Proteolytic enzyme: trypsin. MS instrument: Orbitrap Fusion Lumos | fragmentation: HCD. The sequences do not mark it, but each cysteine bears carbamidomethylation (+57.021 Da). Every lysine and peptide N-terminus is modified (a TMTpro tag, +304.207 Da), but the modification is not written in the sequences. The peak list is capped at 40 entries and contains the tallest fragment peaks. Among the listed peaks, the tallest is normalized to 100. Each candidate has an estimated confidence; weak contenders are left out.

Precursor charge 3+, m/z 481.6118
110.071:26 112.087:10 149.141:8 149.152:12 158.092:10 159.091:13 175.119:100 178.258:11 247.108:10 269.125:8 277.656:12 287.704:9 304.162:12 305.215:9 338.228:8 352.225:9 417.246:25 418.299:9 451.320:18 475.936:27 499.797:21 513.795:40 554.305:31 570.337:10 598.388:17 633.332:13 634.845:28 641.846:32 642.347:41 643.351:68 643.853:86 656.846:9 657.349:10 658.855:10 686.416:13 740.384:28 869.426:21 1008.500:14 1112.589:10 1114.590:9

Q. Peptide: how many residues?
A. 8 residues in total.

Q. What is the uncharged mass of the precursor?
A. That works out to 1441.814 Da: (m/z − 1.00728) × 3.

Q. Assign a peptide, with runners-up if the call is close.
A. LREWHLER
Conf.: 99%

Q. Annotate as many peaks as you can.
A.
* 175.119 = y_1
* 304.162 = y_2
* 417.246 = y_3
* 554.305 = y_4
* 277.656 = y_4²⁺
* 740.384 = y_5
* 869.426 = y_6
* 418.299 = b_1
* 287.704 = b_2²⁺
* 352.225 = b_3²⁺
* 513.795 = b_5²⁺
* 570.337 = b_6²⁺
* 158.092 = y_1-NH3
* 1008.500 = y_7-NH3
* 686.416 = b_3-NH3
* 475.936 = prec-NH3³⁺
* 110.071 = Imm-H
* 112.087 = Imm-R-NH3
* 159.091 = Imm-W
* 305.215 = intact tag

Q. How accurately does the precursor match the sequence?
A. Calculated m/z 481.6111 implies an error of +1.5 ppm.